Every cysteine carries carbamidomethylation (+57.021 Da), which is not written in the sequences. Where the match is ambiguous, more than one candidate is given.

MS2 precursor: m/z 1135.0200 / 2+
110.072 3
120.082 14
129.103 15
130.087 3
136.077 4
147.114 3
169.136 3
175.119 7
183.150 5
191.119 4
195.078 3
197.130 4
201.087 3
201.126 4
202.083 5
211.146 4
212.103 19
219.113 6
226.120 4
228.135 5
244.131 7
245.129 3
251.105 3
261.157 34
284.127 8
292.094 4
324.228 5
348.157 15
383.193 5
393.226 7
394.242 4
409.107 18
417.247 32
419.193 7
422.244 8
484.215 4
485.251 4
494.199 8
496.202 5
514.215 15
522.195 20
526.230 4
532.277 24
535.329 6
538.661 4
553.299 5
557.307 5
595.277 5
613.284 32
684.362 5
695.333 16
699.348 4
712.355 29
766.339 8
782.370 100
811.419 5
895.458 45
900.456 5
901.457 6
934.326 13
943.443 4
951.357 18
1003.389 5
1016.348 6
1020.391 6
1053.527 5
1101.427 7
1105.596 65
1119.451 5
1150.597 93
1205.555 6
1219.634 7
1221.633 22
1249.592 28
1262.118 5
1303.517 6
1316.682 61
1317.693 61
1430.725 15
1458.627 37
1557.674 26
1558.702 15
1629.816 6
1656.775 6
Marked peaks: {"y1 +K": 147.114, "y2 +N": 261.157, "y4 +GV": 417.247, "y5 +D": 532.277, "y6 +Y": 695.333, "y7 +S": 782.370, "y8 +I": 895.458, "y10 +PI": 1105.596, "y10++": 553.299, "y11 +N": 1219.634, "y12 +P": 1316.682, "y13 +N": 1430.725, "y1-H2O": 129.103, "y1-NH3": 130.087, "y2-NH3": 244.131, "b14-NH3": 1557.674, "internal PII": 324.228, "internal PNPI": 422.244, "internal PNPII": 535.329, "immonium Y": 136.077, "y12 isotope": 1317.693}
Top hit: MYDLN(deam)SNNPNPIISYDGVNK
Reliability: 0.55
Other possibilities: MYDLNSN(deam)NPNPIISYDGVNK (prob. 0.30); something else (prob. 0.15)
From protein: Target of rapamycin complex subunit LST8 (MLST8, Q9BVC4)
Residues: 67-86
Taxon: Homo sapiens

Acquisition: Organism(s): Homo sapiens. Digest: trypsin. Acquired with HCD fragmentation.